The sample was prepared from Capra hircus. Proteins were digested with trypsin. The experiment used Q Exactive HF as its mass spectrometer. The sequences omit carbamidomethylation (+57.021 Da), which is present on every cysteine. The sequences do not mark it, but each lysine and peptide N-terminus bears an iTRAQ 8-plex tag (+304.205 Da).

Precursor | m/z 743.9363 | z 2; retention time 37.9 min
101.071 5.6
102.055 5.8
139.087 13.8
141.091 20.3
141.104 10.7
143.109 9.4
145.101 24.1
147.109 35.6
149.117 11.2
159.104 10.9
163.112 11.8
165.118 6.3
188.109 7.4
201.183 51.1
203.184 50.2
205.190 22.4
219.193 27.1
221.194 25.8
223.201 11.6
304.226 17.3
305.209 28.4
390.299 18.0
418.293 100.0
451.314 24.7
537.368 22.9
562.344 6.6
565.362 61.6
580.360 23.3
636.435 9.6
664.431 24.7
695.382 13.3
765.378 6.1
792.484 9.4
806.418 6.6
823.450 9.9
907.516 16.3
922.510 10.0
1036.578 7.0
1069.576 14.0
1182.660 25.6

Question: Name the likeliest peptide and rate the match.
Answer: LFVQDEK, 99%

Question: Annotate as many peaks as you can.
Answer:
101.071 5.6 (imm. Q)
102.055 5.8 (imm. E)
139.087 13.8 (?)
141.091 20.3 (?)
141.104 10.7 (?)
143.109 9.4 (?)
145.101 24.1 (?)
147.109 35.6 (?)
149.117 11.2 (?)
159.104 10.9 (?)
163.112 11.8 (?)
165.118 6.3 (?)
188.109 7.4 (?)
201.183 51.1 (?)
203.184 50.2 (?)
205.190 22.4 (?)
219.193 27.1 (?)
221.194 25.8 (?)
223.201 11.6 (?)
304.226 17.3 (?)
305.209 28.4 (intact tag)
390.299 18.0 (a1)
418.293 100.0 (b1)
451.314 24.7 (y1)
537.368 22.9 (a2)
562.344 6.6 (y2-H2O)
565.362 61.6 (b2)
580.360 23.3 (y2)
636.435 9.6 (a3)
664.431 24.7 (b3)
695.382 13.3 (y3)
765.378 6.1 (?)
792.484 9.4 (b4)
806.418 6.6 (y4-NH3)
823.450 9.9 (y4)
907.516 16.3 (b5)
922.510 10.0 (y5)
1036.578 7.0 (?)
1069.576 14.0 (y6)
1182.660 25.6 (?)

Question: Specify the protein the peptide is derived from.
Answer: Bardet-Biedl syndrome 1 protein (A0A8C2RDE4), residues 109 to 115 (other genes whose proteins hold it: 1).